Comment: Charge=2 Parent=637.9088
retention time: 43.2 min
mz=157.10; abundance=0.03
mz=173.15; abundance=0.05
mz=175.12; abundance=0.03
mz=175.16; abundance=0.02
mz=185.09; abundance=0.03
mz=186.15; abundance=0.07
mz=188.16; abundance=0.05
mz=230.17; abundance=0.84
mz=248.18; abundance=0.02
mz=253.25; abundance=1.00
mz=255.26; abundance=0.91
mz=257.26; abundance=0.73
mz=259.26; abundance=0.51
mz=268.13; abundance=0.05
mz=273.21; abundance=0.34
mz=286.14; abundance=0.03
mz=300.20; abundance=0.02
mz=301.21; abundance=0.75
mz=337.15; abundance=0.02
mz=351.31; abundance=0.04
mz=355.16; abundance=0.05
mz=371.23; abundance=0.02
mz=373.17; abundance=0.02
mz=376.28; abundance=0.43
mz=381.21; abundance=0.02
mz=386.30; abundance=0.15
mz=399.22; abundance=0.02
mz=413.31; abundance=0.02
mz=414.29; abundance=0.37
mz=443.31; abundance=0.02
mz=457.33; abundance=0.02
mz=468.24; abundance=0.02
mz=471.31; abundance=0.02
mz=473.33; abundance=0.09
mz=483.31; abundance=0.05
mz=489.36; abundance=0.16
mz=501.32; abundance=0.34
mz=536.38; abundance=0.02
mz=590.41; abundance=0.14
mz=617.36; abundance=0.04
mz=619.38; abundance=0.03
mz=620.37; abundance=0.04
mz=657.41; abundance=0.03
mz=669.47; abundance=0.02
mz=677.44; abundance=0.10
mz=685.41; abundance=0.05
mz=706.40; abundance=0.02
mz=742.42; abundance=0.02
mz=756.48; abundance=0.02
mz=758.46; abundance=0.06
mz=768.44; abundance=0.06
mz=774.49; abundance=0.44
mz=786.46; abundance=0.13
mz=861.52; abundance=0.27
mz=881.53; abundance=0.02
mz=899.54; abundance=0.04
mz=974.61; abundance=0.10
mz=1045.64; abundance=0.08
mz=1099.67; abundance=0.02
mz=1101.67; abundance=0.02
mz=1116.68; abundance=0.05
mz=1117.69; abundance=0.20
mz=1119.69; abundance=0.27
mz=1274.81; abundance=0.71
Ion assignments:
230.17	whole tag
268.13	PST-H2O internal
273.21	a1
286.14	PST internal
301.21	b1
373.17	SPST internal
376.28	y1
386.30	a2
399.22	PSTI internal
414.29	b2
473.33	a3
483.31	b3-H2O
489.36	y2
501.32	b3
590.41	y3
657.41	a5
677.44	y4
685.41	b5
756.48	y5-H2O
758.46	a6
768.44	b6-H2O
774.49	y5
786.46	b6
861.52	y6
881.53	b7-H2O
899.54	b7
974.61	y7
1274.81	parent
Peptide: [TMT6plex]-AISPSTIK[TMT6plex]
Certainty: 0.99
Formula: C52[13C]8H105N11[15N]2O16; Precursor error: +1.5 ppm; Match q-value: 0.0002; Source protein: Chalcone-flavonone isomerase family protein (KIW84_052157, A0A9D5AEJ6); Location: 205-212; Observed mass: 1273.803 Da

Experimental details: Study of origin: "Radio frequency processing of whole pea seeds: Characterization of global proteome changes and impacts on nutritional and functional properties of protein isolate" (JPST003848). Sampled organism(s): Lathyrus oleraceus subsp. oleraceus. Conditions of this sample: material: seed protein isolate. Proteolytic enzyme: trypsin. These spectra were measured on Q Exactive.